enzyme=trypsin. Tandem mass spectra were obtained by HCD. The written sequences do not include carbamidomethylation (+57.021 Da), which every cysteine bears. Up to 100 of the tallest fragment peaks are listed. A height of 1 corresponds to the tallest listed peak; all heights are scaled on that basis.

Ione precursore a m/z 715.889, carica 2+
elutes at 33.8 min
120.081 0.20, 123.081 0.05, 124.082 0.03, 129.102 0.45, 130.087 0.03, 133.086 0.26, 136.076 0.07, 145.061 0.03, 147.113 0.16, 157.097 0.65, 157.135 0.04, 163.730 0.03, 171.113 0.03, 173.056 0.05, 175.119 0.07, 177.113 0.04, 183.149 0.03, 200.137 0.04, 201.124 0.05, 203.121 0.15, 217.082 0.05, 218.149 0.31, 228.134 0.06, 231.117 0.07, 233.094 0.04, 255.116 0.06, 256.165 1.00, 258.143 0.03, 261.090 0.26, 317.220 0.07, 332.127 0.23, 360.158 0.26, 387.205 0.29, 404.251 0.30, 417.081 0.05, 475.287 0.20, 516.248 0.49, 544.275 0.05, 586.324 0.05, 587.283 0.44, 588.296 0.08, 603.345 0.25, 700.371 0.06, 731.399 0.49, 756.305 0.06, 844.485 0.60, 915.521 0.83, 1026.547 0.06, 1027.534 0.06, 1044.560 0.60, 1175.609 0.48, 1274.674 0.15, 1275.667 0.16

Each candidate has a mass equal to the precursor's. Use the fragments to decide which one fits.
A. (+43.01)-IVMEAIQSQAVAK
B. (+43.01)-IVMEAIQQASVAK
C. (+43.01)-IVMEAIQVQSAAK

Choice B ((+43.01)-IVMEAIQQASVAK). How many b and y ions match? 16 for A, 19 for B and 15 for C.

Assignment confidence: high
Peak assignments: 129.102 is a1; 130.087 is y1-NH3; 147.113 is y1; 157.097 is b1; 171.113 is int VA; 200.137 is y2-H2O; 201.124 is y2-NH3; 203.121 is int VM-CO; 218.149 is y2; 231.117 is int VM; 233.094 is int ME-CO; 256.165 is b2; 258.143 is int ASV; 261.090 is int ME; 317.220 is y3; 332.127 is int MEA; 360.158 is int VME; 387.205 is b3; 404.251 is y4; 475.287 is y5; 516.248 is b4; 586.324 is y6-NH3; 587.283 is b5; 603.345 is y6; 700.371 is b6; 731.399 is y7; 844.485 is y8; 915.521 is y9; 1026.547 is y10-H2O; 1027.534 is b9; 1044.560 is y10; 1175.609 is y11; 1274.674 is y12; 1275.667 is y12+i